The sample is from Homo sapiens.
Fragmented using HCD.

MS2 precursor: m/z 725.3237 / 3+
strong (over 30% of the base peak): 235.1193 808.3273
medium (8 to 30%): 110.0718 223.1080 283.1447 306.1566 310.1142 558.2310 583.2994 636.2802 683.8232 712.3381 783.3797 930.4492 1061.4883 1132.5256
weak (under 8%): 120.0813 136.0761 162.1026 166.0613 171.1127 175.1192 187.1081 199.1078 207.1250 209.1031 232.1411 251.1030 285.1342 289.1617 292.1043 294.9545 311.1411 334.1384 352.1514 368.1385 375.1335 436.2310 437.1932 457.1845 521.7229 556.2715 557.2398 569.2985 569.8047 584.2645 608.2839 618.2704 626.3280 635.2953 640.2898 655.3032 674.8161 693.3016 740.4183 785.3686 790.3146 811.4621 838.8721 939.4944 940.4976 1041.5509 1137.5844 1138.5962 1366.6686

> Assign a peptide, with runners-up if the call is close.
SYTFHGDPHAMFAEFFGGR
Chance of being right: 99%

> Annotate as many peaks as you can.
y1 175.1192, y2 232.1411, y3 289.1617, y4 436.2310, y5 583.2994, y6 712.3381, y7 783.3797, y8 930.4492, y9 1061.4883, y10 1132.5256, y11++ 635.2953, y12++ 683.8232, b2 251.1030, b3 352.1514, b5 636.2802, b6 693.3016, b7 808.3273, b9++ 521.7229, b10++ 557.2398, y12-H2O++ 674.8161, b3-H2O 334.1384, b5-H2O 618.2704, b7-H2O 790.3146, a2 223.1080, a5 608.2839, internal PH-CO 207.1250, internal HA 209.1031, internal PH 235.1193, internal FH 285.1342, internal PHA 306.1566, internal HGD 310.1142, internal FHGD 457.1845, internal PHAMF 584.2645, internal PHAMFA 655.3032, Imm-H 110.0718, Imm-F 120.0813, Imm-Y 136.0761

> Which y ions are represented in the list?
y1, y2, y3, y4, y5, y6, y7, y8, y9, y10, y11 and y12.

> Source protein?
DnaJ homolog subfamily B member 1 (DNAJB1, P25685), residues 91 to 109.